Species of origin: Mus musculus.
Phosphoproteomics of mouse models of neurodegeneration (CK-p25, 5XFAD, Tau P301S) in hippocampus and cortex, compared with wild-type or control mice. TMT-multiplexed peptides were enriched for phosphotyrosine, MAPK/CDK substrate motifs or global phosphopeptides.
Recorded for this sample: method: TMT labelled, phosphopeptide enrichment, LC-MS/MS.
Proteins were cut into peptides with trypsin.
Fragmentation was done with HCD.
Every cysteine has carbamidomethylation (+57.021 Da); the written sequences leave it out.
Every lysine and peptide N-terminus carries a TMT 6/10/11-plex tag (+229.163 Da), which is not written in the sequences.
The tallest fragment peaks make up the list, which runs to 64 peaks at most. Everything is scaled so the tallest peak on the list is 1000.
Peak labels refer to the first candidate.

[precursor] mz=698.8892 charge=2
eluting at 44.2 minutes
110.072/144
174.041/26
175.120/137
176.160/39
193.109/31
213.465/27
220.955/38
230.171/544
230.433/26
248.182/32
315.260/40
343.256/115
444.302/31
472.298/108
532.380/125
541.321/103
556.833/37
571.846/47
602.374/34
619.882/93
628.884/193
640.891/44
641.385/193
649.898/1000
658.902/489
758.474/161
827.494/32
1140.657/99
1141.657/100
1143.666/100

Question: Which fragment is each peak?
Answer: 175.120 y(1) | 532.380 y(2) | 758.474 y(4) | 343.256 b(1) | 472.298 b(2) | 827.494 y(5)-98 | 541.321 b(3)-98 | 315.260 a(1) | 444.302 a(2) | 649.898 parent-98^2 | 230.171 whole tag

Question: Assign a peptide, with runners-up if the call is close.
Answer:
1) IES(ph)PEKR | secure

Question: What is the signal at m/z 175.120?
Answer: At m/z 175.120: y(1), corresponding to the last residue (R), charge 1+.

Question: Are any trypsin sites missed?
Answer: Uncut after K6; total 1.

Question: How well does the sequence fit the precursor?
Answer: Calculation gives m/z 698.8837, hence an error of +7.8 ppm.